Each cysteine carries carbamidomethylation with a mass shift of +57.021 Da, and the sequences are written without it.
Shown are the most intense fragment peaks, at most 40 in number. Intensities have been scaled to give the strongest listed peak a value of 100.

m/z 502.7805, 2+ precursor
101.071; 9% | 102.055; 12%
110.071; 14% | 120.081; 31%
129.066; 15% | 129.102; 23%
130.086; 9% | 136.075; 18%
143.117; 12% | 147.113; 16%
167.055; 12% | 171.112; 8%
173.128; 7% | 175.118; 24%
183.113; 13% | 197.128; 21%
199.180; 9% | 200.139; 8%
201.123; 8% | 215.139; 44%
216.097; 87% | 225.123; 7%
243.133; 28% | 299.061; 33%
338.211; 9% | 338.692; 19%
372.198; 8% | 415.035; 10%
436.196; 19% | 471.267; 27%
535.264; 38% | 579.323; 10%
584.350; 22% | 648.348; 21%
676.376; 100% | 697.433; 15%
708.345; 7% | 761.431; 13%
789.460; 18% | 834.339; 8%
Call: TNLPQLYR
Reliability: 99%
Modified residues: none
Formula: C45H73N13O13
Monoisotopic mass: 1003.5451 Da
Measured neutral mass: 1003.546 Da
Fragment ions: imm(Q) = 101.071 | imm(Y) = 136.075 | y1 = 175.118 | b2 = 216.097 | y5^2 = 338.692 | y4 = 579.323 | y5 = 676.376 | y6 = 789.460

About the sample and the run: The analysed material came from Marchantia polymorpha. Sample details: run type: fraction series; material: thallus with rhizoids; pooled conditions: Tak-1, Tak-2, Mpfer-1, Mpmri-1; extract: strong cation exchange fractionation; fraction: SCX fraction 8. The peptides come from proteins digested with trypsin. Fragment spectra were generated by HCD and measured on Q Exactive Plus.